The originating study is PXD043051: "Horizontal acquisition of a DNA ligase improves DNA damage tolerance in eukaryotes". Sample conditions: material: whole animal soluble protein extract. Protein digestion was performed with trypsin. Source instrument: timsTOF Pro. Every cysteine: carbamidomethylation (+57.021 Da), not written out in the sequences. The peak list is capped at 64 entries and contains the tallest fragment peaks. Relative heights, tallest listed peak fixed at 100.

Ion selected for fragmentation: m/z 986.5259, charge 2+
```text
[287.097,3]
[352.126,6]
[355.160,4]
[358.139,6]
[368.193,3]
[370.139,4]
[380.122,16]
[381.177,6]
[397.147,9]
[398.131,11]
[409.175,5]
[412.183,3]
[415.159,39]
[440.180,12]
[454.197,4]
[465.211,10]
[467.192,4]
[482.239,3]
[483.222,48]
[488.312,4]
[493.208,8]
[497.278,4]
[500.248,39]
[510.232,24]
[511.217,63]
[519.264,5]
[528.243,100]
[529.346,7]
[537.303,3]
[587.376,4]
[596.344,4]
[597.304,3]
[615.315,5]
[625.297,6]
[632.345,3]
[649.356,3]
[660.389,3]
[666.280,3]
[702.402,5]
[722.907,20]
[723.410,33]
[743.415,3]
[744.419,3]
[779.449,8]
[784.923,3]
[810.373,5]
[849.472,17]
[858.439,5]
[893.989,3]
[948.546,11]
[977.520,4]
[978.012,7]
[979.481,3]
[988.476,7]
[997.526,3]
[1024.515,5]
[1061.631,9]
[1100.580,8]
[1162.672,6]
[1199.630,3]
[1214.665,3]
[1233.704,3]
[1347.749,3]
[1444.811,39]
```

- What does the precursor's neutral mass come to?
  With 1.00728 as the proton mass, (m/z − 1.00728) × 2 = 1971.037 Da.

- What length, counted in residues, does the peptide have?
  Peptide length = 20 residues.

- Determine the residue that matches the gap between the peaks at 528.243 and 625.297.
  Observed 97.054, residue mass 97.053, matched to proline (P).

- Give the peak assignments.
  y4 = 488.312, y5 +V = 587.376, y6 +D = 702.402, y7 +F = 849.472, y8 +V = 948.546, y9 +L = 1061.631, y10 +T = 1162.672, y11 +A = 1233.704, y13 +GG = 1347.749, y14 +P = 1444.811, y14(2+) = 722.907, y15(2+) +I = 779.449, y17(2+) +ND = 893.989, b5 = 415.159, b6 +I = 528.243, b7 +P = 625.297, b10 +GGA = 810.373, b12 +TL = 1024.515, b5-H2O = 397.147, b5-NH3 = 398.131, b6-H2O = 510.232, b6-NH3 = 511.217, a6 = 500.248, a7 = 597.304, p-H2O(2+) = 977.520, p-NH3(2+) = 978.012, internal GND = 287.097, internal AGND = 358.139, y14(2+)+i = 723.410

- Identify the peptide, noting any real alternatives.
  GAGNDIPGGATLVFDVELVK (secure)

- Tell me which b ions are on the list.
  b5, b6, b7, b10 and b12.

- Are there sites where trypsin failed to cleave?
  None present.

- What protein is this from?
  peptidylprolyl isomerase (EDS130_LOCUS40470, A0A815QPG6, Adineta ricciae), residues 110 to 129.